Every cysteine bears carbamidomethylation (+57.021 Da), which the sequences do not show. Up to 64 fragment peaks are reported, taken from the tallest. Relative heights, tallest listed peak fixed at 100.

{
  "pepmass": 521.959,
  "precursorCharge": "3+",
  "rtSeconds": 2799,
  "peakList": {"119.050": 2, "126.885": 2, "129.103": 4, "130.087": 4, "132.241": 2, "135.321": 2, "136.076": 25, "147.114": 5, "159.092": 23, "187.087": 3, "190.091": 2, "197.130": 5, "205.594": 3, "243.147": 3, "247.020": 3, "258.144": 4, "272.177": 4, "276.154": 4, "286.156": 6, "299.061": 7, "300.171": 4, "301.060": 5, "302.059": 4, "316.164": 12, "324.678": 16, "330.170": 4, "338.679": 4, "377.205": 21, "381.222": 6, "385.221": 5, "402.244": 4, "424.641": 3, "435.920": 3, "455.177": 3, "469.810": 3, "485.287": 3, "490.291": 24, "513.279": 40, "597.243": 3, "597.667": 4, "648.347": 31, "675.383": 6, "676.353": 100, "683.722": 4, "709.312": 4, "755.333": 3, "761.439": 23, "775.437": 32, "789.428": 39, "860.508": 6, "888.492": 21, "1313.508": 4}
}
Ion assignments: 147.114 y1, 276.154 y2, 377.205 y3, 490.291 y4, 775.437 y6, 385.221 b3, 513.279 b4, 676.353 b5, 338.679 b5(2+), 789.428 b6, 888.492 b7, 129.103 y1-H2O, 130.087 y1-NH3, 258.144 y2-H2O, 330.170 y5-NH3(2+), 485.287 a4, 648.347 a5, 761.439 a6, 860.508 a7, 272.177 int(WL-CO), 286.156 int(VW), 300.171 int(WL), 136.076 immonium Y, 159.092 immonium W
Best hit: IRDQYLVWLTQ[Deamidated]K - secure
Mods: deamidation on Q11
Formula: C73H114N18O20
Theoretical neutral mass: 1562.8457 Da
Intensity explained: 79%
Backbone bonds with an ion: 9 of 11
Taxon: Homo sapiens
Precursor neutral mass: 1562.855 Da

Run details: The sample was sourced from Homo sapiens. The digesting enzyme was trypsin. The method of fragmentation was HCD.